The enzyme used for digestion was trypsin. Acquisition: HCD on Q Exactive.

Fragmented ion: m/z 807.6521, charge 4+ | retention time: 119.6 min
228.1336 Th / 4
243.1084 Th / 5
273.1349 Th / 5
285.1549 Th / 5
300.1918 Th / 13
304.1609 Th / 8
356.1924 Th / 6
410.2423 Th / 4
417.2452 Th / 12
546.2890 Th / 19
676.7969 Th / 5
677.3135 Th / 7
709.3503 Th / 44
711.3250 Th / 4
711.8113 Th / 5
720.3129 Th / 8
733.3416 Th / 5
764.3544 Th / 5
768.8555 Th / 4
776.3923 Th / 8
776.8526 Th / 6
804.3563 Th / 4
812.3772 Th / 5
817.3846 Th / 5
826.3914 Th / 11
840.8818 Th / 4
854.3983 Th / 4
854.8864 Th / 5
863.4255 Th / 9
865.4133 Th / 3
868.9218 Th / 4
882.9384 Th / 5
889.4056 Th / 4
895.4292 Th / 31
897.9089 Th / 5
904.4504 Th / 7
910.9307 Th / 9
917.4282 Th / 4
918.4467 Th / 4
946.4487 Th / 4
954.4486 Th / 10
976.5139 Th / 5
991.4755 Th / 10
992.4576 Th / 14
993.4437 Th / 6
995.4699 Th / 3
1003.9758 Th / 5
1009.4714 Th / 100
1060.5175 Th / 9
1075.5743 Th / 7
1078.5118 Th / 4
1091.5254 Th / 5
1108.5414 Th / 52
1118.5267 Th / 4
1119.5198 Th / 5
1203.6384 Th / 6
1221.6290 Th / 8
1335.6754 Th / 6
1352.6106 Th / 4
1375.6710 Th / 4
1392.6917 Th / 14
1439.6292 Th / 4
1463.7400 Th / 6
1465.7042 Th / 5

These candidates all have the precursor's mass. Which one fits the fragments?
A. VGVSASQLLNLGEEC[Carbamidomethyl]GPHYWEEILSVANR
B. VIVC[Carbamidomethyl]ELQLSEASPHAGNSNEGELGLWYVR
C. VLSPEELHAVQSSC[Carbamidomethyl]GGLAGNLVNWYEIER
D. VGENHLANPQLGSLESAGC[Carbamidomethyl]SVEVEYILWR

Option C. Matched b and y ions stand at 2 for A, 3 for B, 20 for C and 1 for D.

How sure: 99%
Labelled peaks:
ion	m/z
y7	1009.47
y8	1108.54
y5	709.35
y6	895.43
y4	546.29
y11	1392.69
y7-NH3	992.46
b3	300.19
y3	417.25
b16^2	826.39
y7-H2O	991.48
b21^2	1060.52
y2	304.16
y9	1221.63
b10	1075.57
y10	1335.68
y12	1463.74
internal LAGN	356.19
b11	1203.64
b9	976.51
internal GNL	285.15
internal AGN	243.11
b16-H2O^2	817.38
b20^2	1003.98
y8-NH3	1091.53
b17^2	882.94
y11-NH3	1375.67
b18^2	918.45
internal VQ	228.13
y16-NH3^2	917.43
b20-NH3^2	995.47